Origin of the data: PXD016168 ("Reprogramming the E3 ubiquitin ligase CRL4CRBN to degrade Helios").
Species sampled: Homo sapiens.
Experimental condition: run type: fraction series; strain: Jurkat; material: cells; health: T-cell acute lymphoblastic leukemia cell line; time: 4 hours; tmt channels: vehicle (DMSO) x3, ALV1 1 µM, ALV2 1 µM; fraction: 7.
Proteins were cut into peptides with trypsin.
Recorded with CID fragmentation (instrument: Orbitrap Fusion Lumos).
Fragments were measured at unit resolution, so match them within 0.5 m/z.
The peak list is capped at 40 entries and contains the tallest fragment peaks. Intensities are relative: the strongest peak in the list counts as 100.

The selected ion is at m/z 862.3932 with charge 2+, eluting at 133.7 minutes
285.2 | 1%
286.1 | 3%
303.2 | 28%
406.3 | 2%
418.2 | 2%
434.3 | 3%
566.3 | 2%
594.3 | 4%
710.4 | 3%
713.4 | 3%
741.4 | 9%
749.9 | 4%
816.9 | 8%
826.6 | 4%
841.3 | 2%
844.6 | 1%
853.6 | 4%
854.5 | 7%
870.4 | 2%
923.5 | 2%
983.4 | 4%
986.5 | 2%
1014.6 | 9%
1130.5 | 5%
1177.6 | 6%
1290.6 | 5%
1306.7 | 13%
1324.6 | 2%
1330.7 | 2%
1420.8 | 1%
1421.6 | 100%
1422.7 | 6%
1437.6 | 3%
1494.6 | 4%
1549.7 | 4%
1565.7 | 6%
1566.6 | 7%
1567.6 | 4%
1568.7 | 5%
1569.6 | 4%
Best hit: (tmt)-GFC(cam)FLC(cam)YEDQR
Estimated probability: 99%
Other contenders: none
Mass error: +1.2 ppm
Bonds covered: 10 of 10
From protein: RNA-binding motif protein, X-linked 2 (RBMX2, Q9Y388)
Species: Homo sapiens
Annotated peaks: 285.2 y2-H2O | 286.1 y2-NH3 | 303.2 y2 | 406.3 a2 | 418.2 y3 | 434.3 b2 | 566.3 a3 | 594.3 b3 | 710.4 y5 | 713.4 a4 | 741.4 b4 | 826.6 a5 | 853.6 precursor-H2O^2+ | 854.5 b5 | 870.4 y6 | 983.4 y7 | 986.5 a6 | 1014.6 b6 | 1130.5 y8 | 1177.6 b7 | 1290.6 y9 | 1306.7 b8 | 1421.6 b9 | 1422.7 b9 13C | 1437.6 y10 | 1549.7 b10